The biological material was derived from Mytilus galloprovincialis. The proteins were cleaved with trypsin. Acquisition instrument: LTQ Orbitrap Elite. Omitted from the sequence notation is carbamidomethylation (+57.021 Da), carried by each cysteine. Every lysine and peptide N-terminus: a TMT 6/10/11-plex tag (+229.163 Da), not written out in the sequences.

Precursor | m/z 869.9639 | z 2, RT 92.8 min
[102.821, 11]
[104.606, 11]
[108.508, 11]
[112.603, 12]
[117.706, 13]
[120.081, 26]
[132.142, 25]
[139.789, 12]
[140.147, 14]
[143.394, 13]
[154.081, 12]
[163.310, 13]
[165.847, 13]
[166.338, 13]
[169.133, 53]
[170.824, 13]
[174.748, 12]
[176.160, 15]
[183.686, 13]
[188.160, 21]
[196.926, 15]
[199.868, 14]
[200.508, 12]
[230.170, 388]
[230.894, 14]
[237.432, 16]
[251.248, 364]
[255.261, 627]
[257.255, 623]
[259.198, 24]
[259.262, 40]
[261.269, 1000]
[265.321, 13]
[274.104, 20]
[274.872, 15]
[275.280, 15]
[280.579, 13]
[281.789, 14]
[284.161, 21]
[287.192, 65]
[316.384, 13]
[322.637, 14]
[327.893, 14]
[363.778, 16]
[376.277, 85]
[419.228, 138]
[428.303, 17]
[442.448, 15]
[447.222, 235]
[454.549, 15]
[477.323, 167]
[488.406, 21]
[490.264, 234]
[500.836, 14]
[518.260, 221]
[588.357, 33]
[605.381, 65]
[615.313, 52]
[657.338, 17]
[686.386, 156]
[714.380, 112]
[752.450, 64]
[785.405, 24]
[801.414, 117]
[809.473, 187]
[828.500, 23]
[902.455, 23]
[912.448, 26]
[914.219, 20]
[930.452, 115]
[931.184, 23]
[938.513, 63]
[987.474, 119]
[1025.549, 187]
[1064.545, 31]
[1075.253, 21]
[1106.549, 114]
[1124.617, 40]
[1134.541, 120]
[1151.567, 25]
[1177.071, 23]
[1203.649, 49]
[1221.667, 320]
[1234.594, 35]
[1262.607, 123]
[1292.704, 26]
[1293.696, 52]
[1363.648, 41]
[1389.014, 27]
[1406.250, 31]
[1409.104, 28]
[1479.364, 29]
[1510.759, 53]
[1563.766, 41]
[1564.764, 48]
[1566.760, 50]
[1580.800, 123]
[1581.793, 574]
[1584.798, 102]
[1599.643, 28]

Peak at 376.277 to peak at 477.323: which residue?
gap=101.046; residue=threonine (T); residue mass=101.048

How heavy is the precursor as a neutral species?
1737.913 Da, from (m/z − 1.00728) × 2.

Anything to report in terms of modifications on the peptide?
No modifications to list.

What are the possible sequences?
1) GCAPVSEGFQTK (99%)

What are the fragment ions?
imm F 120.081, intact tag 230.170, a(1) 259.198, int(SEG) 274.104, int(PVS) 284.161, b(1) 287.192, y(1) 376.277, a(2) 419.228, b(2) 447.222, y(2) 477.323, a(3) 490.264, b(3) 518.260, y(3)-NH3 588.357, y(3) 605.381, b(4) 615.313, a(5) 686.386, b(5) 714.380, y(4) 752.450, b(6) 801.414, y(5) 809.473, a(7) 902.455, b(7)-H2O 912.448, b(7) 930.452, y(6) 938.513, b(8) 987.474, y(7) 1025.549, a(9) 1106.549, y(8) 1124.617, b(9) 1134.541, y(9)-H2O 1203.649, y(9) 1221.667, b(10) 1262.607, y(10) 1292.704, b(11) 1363.648

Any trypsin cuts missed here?
No missed cleavages.